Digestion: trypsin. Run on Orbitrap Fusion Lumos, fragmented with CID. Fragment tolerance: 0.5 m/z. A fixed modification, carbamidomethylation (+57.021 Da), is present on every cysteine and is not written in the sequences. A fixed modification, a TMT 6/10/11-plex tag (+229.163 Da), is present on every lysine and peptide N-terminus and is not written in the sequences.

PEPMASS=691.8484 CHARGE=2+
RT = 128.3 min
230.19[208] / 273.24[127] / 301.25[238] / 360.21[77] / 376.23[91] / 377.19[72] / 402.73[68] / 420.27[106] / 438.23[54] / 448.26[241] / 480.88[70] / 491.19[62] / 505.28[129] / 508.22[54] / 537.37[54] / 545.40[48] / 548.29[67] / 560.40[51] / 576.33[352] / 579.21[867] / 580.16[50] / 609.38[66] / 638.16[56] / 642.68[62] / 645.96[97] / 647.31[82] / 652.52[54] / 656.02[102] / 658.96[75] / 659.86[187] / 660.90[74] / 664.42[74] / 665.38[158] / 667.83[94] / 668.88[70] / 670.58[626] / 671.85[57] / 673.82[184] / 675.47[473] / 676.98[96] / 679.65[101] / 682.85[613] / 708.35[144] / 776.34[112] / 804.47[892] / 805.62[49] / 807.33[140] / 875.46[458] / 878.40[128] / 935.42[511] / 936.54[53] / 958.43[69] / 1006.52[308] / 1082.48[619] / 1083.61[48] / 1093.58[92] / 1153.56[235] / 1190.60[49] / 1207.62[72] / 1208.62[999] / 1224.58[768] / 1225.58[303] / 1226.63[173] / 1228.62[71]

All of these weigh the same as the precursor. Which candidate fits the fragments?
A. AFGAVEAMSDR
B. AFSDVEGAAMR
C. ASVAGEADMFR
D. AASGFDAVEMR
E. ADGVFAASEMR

A, peptide AFGAVEAMSDR.

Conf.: confident
Annotated peaks: 377.19 is y3; 508.22 is y4; 579.21 is y5; 708.35 is y6; 807.33 is y7; 878.40 is y8; 935.42 is y9; 1082.48 is y10; 301.25 is b1; 448.26 is b2; 505.28 is b3; 576.33 is b4; 675.47 is b5; 804.47 is b6; 875.46 is b7; 1006.52 is b8; 1093.58 is b9; 1208.62 is b10; 360.21 is y3-NH3; 491.19 is y4-NH3; 1190.60 is b10-H2O; 273.24 is a1; 420.27 is a2; 548.29 is a4; 682.85 is parent-H2O++; 580.16 is y5 13C; 805.62 is b6 13C; 936.54 is y9 13C; 1083.61 is y10 13C